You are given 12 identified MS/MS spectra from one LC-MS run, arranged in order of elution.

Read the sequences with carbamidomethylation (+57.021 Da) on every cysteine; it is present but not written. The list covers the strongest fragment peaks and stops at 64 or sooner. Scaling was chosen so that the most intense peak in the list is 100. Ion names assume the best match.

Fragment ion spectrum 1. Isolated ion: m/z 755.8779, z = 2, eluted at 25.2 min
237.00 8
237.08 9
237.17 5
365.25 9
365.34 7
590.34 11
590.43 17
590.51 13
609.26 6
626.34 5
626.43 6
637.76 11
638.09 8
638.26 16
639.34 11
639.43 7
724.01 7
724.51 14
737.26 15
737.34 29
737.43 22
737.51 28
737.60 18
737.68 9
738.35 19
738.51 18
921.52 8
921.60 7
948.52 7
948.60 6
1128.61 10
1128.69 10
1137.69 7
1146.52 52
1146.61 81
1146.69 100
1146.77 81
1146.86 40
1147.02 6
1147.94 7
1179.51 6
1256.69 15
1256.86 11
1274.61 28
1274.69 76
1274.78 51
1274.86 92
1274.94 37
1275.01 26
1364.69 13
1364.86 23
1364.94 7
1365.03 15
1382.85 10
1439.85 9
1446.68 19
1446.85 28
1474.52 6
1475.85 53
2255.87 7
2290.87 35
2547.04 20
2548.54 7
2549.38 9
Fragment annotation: y6 at 590.43, y9 at 948.52, y11 at 1146.69, y12 at 1274.86, y12++ at 638.26, b2 at 237.08, b3 at 365.25, b8 at 921.52, b10 at 1137.69, b12++ at 626.43, b13 at 1364.86, y11-H2O at 1128.69, y12-H2O at 1256.69
Putative peptide: HVKPTNEDSEGGIK [90%]
Error: -0.7 ppm
Measured neutral mass: 1509.741 Da
Order not fixed by the main ion series: H1-V2, P4-T5, N6-D8, S9-E10

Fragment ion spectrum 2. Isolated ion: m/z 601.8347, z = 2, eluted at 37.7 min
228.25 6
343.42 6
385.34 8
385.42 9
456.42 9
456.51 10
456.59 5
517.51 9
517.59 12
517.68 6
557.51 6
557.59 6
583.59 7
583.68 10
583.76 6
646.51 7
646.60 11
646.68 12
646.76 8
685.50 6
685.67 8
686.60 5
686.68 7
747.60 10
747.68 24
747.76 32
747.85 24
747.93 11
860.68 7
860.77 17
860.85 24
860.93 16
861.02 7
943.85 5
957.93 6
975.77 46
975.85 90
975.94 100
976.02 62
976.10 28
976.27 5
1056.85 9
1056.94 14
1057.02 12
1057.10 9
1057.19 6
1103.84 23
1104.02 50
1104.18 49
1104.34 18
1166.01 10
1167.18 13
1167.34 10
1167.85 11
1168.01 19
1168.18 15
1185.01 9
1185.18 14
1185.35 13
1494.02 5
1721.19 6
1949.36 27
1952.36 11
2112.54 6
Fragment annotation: y4 at 517.59, y5 at 646.68, y6 at 747.76, y7 at 860.85, y8 at 975.94, y9 at 1104.02, b3 at 343.42, b4 at 456.51, b5 at 557.59, b8 at 943.85, b9 at 1056.94, y8-H2O at 957.93
Putative peptide: VKDLTEEQIK [90%]
Error: -0.5 ppm
Measured neutral mass: 1201.655 Da
Order not fixed by the main ion series: E7-Q8

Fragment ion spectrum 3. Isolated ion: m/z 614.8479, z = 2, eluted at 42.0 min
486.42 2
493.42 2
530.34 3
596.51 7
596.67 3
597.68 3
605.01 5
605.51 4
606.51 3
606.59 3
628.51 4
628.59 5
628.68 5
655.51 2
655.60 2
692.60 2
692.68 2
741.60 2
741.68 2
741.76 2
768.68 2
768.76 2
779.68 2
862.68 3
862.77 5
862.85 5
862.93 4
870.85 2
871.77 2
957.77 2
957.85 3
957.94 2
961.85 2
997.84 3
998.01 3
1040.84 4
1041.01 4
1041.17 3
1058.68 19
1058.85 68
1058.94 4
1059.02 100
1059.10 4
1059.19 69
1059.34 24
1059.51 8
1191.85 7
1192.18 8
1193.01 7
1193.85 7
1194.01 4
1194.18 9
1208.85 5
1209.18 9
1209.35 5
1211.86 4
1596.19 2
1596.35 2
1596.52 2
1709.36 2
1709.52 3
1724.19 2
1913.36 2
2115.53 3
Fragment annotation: y6 at 692.60, y8 at 862.85, y10 at 1059.02, y10-H2O at 1041.01
Putative peptide: GIPVGINSDTKK [90%]
Error: -0.9 ppm
Measured neutral mass: 1227.681 Da
Order not fixed by the main ion series: G1-I2, P3-V4, G5-I6, N7-K12

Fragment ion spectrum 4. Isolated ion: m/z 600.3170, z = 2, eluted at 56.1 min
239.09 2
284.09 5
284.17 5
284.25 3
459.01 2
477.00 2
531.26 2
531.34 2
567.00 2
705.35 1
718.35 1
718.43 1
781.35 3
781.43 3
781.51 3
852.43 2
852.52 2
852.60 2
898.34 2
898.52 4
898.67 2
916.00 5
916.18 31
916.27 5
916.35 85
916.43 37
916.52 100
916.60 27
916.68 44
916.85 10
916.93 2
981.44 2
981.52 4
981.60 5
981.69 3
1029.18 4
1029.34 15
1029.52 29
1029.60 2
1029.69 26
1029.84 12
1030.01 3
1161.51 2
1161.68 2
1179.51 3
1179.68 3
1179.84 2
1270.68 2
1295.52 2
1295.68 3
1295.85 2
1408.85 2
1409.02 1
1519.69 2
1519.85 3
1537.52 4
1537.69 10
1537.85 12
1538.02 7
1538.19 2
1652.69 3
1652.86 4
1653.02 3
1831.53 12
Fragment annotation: y8 at 916.52, y8++ at 459.01, y9 at 1029.52, b3 at 284.17, y8-H2O at 898.52
Putative peptide: GILPTGEEVER [85%]
Error: +0.1 ppm
Measured neutral mass: 1198.619 Da
Order not fixed by the main ion series: G1-I2, P4-R11

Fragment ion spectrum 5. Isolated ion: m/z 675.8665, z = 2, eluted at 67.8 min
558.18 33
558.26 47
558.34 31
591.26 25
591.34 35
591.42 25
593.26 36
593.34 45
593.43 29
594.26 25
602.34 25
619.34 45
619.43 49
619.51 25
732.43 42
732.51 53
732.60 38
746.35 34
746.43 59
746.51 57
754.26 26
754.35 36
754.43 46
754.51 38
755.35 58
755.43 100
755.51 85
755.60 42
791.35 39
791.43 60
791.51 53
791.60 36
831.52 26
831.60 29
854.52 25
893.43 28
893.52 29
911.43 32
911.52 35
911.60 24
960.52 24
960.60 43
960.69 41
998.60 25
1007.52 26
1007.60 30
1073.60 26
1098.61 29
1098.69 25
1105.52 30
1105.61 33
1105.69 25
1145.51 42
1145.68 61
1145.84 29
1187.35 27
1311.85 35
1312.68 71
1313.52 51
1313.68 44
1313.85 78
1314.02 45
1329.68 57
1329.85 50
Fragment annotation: y6 at 619.43, y7 at 732.51, y8 at 831.60, y9 at 960.60, y10 at 1073.60, b10 at 1105.61, b5-NH3 at 602.34, a5 at 591.42
Putative peptide: YNIEVITNASVK [90%]
Error: -0.5 ppm
Measured neutral mass: 1349.718 Da
Order not fixed by the main ion series: Y1-N2, T7-S10, V11-K12

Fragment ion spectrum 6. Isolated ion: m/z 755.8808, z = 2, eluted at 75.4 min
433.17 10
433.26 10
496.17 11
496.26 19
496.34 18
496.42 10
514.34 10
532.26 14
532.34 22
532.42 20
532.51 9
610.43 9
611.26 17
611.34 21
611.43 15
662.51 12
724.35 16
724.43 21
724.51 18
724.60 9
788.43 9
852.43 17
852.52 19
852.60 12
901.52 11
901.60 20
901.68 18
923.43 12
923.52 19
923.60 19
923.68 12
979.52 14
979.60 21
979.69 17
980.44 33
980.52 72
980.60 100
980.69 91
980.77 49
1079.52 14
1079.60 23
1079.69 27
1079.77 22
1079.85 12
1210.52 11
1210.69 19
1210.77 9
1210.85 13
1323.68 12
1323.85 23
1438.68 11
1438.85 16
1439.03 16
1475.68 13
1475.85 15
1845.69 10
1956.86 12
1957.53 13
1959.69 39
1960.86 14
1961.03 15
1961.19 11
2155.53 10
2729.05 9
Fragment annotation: y4 at 496.26, y5 at 610.43, y9 at 979.60, b4 at 433.17, b5 at 532.34, b8 at 788.43, b9 at 901.60, b5-H2O at 514.34
Putative peptide: STLMVGAQLNGEYK [90%]
Error: -1.8 ppm
Measured neutral mass: 1509.747 Da
Order not fixed by the main ion series: S1-M4, G6-Q8, G11-K14

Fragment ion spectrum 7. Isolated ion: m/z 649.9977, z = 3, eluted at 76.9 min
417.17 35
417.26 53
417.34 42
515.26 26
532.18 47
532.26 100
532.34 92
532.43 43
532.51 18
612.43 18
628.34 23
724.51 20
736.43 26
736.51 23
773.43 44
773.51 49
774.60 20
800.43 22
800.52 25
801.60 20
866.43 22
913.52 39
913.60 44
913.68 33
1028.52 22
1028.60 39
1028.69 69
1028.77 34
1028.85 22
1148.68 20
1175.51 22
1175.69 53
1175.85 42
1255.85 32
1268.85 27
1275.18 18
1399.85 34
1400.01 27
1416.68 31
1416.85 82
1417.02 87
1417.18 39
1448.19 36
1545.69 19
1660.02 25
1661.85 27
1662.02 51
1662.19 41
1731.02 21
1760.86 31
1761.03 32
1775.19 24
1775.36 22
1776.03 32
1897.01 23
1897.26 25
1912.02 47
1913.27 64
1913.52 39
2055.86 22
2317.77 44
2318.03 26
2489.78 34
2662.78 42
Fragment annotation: y3 at 417.26, y4 at 532.26, y6 at 773.51, y9 at 1148.68, y15+++ at 612.43, b7 at 800.52, b8 at 913.60, b9 at 1028.69, b10 at 1175.69, b12 at 1417.02, b14 at 1660.02, y5-NH3 at 628.34, b9++ or y4-NH3 at 515.26, y6 13C at 774.60
Putative peptide: ITNKDDLLDFQIDQNR [90%]
Error: +0.8 ppm
Measured neutral mass: 1946.971 Da
Order not fixed by the main ion series: T2-L7, Q11-I12, N15-R16

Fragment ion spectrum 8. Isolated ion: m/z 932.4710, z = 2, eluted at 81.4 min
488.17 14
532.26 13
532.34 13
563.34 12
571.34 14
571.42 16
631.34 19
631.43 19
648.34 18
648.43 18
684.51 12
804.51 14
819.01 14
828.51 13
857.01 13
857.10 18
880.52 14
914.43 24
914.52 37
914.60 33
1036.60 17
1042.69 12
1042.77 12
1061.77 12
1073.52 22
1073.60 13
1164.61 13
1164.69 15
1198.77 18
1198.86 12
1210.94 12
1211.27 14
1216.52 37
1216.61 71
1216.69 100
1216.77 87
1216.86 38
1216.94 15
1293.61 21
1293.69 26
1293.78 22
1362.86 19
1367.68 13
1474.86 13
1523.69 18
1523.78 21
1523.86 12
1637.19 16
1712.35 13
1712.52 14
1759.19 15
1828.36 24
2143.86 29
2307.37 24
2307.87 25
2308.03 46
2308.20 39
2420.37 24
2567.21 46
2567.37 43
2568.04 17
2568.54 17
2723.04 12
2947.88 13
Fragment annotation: y8 at 1036.60, y9 at 1164.69, y10 at 1293.69, y12 at 1523.78, y13++ at 819.01, b5 at 571.42, b7 at 828.51, b11 at 1362.86, y5-NH3 at 648.43, a8 at 914.52
Putative peptide: NLITEEQNQEYELLK [90%]
Error: +0.7 ppm
Measured neutral mass: 1862.927 Da
Order not fixed by the main ion series: N1-L2, T4-E5, N8-Y11, E12-K15

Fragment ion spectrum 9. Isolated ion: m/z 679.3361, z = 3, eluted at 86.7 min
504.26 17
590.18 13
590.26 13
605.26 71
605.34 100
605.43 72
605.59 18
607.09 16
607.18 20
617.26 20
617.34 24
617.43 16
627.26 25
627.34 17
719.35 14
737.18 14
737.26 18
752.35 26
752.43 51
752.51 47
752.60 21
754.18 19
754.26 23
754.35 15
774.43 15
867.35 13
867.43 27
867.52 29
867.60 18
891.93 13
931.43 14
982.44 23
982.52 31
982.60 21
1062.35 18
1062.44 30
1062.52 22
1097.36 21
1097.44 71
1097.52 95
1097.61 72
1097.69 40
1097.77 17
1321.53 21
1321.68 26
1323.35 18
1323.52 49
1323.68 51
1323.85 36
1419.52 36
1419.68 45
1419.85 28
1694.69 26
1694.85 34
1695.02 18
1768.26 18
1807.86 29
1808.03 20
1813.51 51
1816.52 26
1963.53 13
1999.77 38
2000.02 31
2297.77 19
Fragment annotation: y4 at 504.26, y5 at 617.34, y8 at 931.43, y15 at 1694.85, y16 at 1807.86, b13 at 1419.68
Putative peptide: NNIIDSGYEVSNLINENK [90%]
Error: +0.3 ppm
Measured neutral mass: 2034.986 Da
Order not fixed by the main ion series: I4-V10, S11-L13, N15-K18

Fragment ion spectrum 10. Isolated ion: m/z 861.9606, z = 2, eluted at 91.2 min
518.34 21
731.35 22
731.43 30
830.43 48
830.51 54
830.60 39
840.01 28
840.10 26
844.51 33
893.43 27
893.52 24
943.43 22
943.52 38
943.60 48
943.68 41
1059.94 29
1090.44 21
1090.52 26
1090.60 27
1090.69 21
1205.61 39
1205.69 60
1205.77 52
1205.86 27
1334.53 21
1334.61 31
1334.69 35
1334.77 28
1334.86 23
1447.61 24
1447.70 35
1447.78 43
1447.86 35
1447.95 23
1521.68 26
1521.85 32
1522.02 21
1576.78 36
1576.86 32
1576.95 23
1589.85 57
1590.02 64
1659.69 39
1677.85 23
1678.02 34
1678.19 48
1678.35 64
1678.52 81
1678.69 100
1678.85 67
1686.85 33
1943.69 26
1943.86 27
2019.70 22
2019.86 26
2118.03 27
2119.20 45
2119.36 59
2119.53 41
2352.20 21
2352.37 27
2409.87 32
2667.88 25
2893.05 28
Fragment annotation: y4 at 518.34, y7 at 893.43, b6 at 731.43, b7 at 830.51, b8 at 943.60, b9 at 1090.60, b10 at 1205.69, b11 at 1334.69, b12 at 1447.78, b13 at 1576.78
Putative peptide: RNPYSIVLFDEIEK [90%]
Error: +4.5 ppm
Measured neutral mass: 1721.907 Da
Order not fixed by the main ion series: R1-I6

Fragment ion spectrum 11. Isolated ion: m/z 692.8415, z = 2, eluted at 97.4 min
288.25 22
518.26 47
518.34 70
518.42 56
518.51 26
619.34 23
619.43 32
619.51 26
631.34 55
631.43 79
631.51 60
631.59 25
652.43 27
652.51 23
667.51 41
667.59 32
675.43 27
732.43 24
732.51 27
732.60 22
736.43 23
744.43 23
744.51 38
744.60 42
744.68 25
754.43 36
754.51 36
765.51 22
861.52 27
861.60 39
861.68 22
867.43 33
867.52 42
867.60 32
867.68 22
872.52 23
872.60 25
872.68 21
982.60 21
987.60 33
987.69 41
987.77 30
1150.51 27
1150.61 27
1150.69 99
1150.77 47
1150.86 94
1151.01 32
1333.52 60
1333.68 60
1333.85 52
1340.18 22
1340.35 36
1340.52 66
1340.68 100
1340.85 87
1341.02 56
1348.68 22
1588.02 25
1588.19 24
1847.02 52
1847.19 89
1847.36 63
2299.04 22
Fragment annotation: y2 at 288.25, y4 at 518.34, y5 at 631.43, y6 at 744.60, y7 at 872.60, y8 at 987.69, y9 at 1150.69, b6 at 754.43, b7 at 867.52, b8 at 982.60, b6-H2O at 736.43
Putative peptide: SFYDQLIDDIR [90%]
Error: +1.0 ppm
Measured neutral mass: 1383.668 Da
Order not fixed by the main ion series: S1-F2, I10-R11

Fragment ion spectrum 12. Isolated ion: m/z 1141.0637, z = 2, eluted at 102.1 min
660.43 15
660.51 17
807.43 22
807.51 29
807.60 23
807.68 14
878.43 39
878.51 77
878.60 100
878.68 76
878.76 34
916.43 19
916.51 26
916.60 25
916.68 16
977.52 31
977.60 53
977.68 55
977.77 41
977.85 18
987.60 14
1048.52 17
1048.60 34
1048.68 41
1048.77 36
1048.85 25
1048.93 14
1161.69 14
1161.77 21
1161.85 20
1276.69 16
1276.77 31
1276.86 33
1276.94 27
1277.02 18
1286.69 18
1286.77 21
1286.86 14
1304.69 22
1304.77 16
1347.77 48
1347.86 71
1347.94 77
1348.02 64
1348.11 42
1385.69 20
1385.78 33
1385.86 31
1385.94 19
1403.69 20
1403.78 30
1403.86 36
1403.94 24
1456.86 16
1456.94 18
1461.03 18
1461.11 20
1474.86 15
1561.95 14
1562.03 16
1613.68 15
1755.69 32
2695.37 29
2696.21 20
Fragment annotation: y6 at 660.51, y7 at 807.51, y8 at 878.60, y9 at 977.68, y10 at 1048.68, y11 at 1161.77, y12 at 1276.86, y13 at 1347.94, y14 at 1461.11, y15 at 1562.03, b13 at 1304.69, b14 at 1403.86, b15 at 1474.86, b9-H2O at 916.51, b10-H2O at 987.60, b13-H2O at 1286.77, b14-H2O at 1385.78, b15-H2O at 1456.94
Putative peptide: SGETEDTTIADLAVAFNTGQIK [90%]
Error: +0.3 ppm
Measured neutral mass: 2280.113 Da
Order not fixed by the main ion series: S1-T7, N17-K22

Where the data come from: Species listed for the study: Mycoplasmoides genitalium G37 and Mycoplasma mycoides subsp. capri str. GM12. Experimental condition: strain: JCVI-Syn3A; material: membrane-enriched cell fraction; genotype: synthetic minimal genome; medium: SP4 medium with 3 mg/mL maltose; time: stationary phase; extract: trypsin/Lys-C digest, C18 cleanup. enzyme=trypsin. The instrument used was LTQ Orbitrap Velos Pro. Fragment masses are of low resolution, good to about 0.5 m/z.